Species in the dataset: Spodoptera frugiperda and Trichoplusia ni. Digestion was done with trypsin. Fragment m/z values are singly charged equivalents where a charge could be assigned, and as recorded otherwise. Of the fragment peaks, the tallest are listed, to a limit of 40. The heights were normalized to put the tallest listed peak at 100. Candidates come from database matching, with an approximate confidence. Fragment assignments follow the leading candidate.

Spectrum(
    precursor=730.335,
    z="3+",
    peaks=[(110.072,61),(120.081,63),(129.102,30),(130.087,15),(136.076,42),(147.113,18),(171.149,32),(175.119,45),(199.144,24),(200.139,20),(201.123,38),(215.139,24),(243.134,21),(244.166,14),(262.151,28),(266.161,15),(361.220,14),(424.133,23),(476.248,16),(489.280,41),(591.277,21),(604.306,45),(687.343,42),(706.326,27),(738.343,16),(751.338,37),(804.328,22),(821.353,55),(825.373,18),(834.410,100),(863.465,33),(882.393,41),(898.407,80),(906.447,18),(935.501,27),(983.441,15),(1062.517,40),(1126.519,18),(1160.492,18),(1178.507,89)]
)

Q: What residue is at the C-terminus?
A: It is arginine (R).

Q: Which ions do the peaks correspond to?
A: {"y1+": 175.119, "y2+": 262.151, "y4+": 489.280, "y5+": 604.306, "y6+": 751.338, "y7+": 898.407, "y9+": 1126.519, "b2+": 266.161, "b6+": 706.326, "b7+": 821.353, "b10+": 1178.507, "y6-CH4SO+": 687.343, "y7-CH4SO+": 834.410, "y9-CH4SO+": 1062.517, "b7-NH3+": 804.328, "b10-H2O+": 1160.492, "int. IS": 201.123, "int. LE-CO": 215.139, "int. LE": 243.134, "Imm-H": 110.072, "Imm-F": 120.081}

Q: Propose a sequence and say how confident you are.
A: {"HKNPNDDLEDIFM[+15.9949]DNISR": "very strong"}

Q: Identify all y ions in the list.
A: y1, y2, y4, y5, y6, y7 and y9.

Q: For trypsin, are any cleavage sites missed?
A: 1, on the C-terminal side of K2.

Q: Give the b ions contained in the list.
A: b2, b6, b7 and b10.

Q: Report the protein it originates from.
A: CWF19-like protein 2 homolog (LOC118281908, A0A9R0EUH4, Spodoptera frugiperda), residues 352 to 369; it is shared, with other genes numbering 1.